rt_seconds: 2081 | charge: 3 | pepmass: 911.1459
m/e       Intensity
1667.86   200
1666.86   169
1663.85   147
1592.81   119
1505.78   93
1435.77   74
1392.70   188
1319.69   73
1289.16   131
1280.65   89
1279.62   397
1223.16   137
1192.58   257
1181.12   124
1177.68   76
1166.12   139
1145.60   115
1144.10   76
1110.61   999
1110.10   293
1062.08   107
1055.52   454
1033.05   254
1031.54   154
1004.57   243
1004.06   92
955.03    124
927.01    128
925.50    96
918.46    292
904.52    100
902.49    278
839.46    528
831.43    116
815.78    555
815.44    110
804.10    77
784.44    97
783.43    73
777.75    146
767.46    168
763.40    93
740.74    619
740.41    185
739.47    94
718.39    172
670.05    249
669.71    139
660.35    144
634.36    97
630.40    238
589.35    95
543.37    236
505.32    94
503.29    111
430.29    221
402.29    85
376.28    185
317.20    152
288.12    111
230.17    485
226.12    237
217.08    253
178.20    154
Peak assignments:
* 217.08 = b(2)
* 230.17 = tag ion
* 288.12 = b(3)
* 376.28 = y(1)
* 505.32 = y(2)
* 589.35 = y(6)(2+)
* 634.36 = y(3)
* 718.39 = y(8)(2+)
* 763.40 = y(4)
* 815.44 = y(15)(3+)
* 1004.06 = y(11)(2+)
* 1110.10 = y(13)(2+)
* 1177.68 = y(6)
* 1435.77 = y(8)
Leading candidate: TDAPQPDVK[+229.1629]DEEGK[+229.1629]EEEK[+229.1629]
Assignment confidence: high
Runners-up: none
Formula: C108[13C]12H194N25[15N]3O43; Calculated mass: 2730.4168 Da; Error: -0.3 ppm; Intensity explained: 18%; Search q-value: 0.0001; From protein: Calnexin (Canx, P35564); Protein positions: 518-535; Taxon: Mus musculus; Measured neutral mass: 2730.416 Da; Residues whose order the peaks leave open: T1-D2, P4-Q5, P6-D7, V8-D10, G13-K14

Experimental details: Origin (species): Mus musculus. Recorded for this sample: run type: fraction series; material: liver; genotype: Hlcs floxed; time: 24 h fasted; tmt mix: eGFP-injected control and iCre-injected Hlcs liver knockout; fraction: 4. Enzyme used for proteolysis: trypsin. Fragmentation: HCD; instrument: Orbitrap Fusion Lumos.